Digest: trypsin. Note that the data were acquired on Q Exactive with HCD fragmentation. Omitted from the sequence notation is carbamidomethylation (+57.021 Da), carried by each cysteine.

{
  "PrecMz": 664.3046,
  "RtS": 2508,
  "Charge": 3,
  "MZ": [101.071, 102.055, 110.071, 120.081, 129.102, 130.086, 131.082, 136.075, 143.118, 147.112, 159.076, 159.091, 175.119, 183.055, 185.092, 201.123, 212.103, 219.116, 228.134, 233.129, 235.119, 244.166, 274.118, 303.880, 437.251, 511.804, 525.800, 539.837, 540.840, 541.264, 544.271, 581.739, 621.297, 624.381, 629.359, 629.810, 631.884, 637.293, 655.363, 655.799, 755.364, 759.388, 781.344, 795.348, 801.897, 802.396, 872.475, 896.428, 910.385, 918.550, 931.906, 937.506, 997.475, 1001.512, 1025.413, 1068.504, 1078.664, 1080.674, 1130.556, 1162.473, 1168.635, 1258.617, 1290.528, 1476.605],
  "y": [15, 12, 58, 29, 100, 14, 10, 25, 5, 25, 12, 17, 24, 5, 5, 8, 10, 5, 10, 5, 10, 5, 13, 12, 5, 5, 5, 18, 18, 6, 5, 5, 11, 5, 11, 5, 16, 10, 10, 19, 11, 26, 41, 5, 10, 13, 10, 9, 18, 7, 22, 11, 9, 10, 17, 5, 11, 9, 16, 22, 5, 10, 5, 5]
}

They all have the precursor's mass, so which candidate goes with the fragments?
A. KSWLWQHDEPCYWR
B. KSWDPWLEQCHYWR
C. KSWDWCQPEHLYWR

A. Compare the matched b and y ions: 11 for A, 3 for B and 3 for C.

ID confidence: secure
Assignments:
  101.071 Q immonium
  102.055 E immonium
  110.071 H immonium
  136.075 Y immonium
  159.091 W immonium
  175.119 y1
  541.264 b8^2
  581.739 y8^2
  781.344 y5
  795.348 y11^2
  910.385 y6
  931.906 y13^2
  1025.413 y7
  1162.473 y8
  1290.528 y9
  1476.605 y10